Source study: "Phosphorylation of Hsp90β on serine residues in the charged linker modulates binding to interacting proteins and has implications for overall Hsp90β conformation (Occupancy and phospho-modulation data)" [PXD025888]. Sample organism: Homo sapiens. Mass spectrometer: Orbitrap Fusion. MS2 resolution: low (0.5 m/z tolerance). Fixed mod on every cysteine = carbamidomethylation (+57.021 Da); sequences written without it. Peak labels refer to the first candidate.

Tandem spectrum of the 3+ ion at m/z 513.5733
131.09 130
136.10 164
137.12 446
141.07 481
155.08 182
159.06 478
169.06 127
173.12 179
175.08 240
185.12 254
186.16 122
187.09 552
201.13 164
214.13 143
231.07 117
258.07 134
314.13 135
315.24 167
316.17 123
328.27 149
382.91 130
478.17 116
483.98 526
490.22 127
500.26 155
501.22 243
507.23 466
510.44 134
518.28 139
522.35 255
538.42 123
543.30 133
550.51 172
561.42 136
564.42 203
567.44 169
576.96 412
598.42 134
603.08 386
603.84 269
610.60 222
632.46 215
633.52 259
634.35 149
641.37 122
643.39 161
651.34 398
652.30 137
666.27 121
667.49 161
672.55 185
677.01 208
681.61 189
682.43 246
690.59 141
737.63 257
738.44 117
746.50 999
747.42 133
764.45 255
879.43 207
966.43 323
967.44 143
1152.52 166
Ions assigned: 155.08 = y1, 522.35 = y4, 651.34 = y5, 764.45 = y6, 382.91 = y6^2, 879.43 = y7, 966.43 = y8, 483.98 = y8^2, 1152.52 = y10, 576.96 = y10^2, 641.37 = y11^2, 677.01 = y12^2, 490.22 = y13^3, 187.09 = b2, 258.07 = b3, 137.12 = y1-H2O, 632.46 = y11-H2O^2, 169.06 = b2-H2O, 500.26 = b10-H2O^2, 159.06 = a2, 652.30 = y5 iso1, 967.44 = y8 iso1
Peptide call: ADAEGESDLENSR(+10)K(+8) (99%)
Modified residues: a heavy SILAC label on R13 and a heavy SILAC label on K14
Formula: C47[13C]12H97N13[15N]6O28
Share of listed intensity explained: 39%
Organism: Homo sapiens
Neutral mass: 1537.698 Da
Stretches of unproven order: G5-E6, N11-R13